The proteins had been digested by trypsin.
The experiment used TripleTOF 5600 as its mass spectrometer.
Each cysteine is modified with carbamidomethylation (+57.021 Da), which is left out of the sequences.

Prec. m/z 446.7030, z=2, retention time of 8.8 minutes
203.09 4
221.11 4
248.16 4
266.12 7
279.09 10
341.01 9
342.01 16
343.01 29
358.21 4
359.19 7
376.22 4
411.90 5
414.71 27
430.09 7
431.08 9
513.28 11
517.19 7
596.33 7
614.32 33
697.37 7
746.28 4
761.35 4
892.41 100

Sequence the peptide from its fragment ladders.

Charge 2+ and m/z 446.7030 put the neutral mass of the precursor at 891.391 Da.

Start at 19.018 (water plus a proton) and follow the y series from the C-terminus:
y2 248.16: +229.14 = possibly K + T
y3 376.22: +128.06 = Q
y4 513.28: +137.06 = H
y5 614.32: +101.04 = T
y6 761.35: +147.03 = M(+15.99)
Spacing between the final y ion and MH+: 131.05 = M

b series, read from the N-terminus, starting from a proton (1.007):
b? 517.19: +516.18 = unidentified residues
b? 746.28: +229.09 = possibly Q + T
End of the b ladder to MH+ - H2O: 128.11 = K

Joining the ladders at b 746.28 and y 248.16: 101.03 = T

The spectrum is assigned to MM[Oxidation]THQTK, calculated mass 891.394 Da.

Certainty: 85%
Lower-ranked matches: M[Oxidation]MTHQTK (10%)
Fragment ions under the best match: 614.32 (y5), 513.28 (y4), 359.19 (y3-NH3), 517.19 (b4), 248.16 (y2), 358.21 (y3-H2O), 376.22 (y3), 746.28 (b6), 761.35 (y6)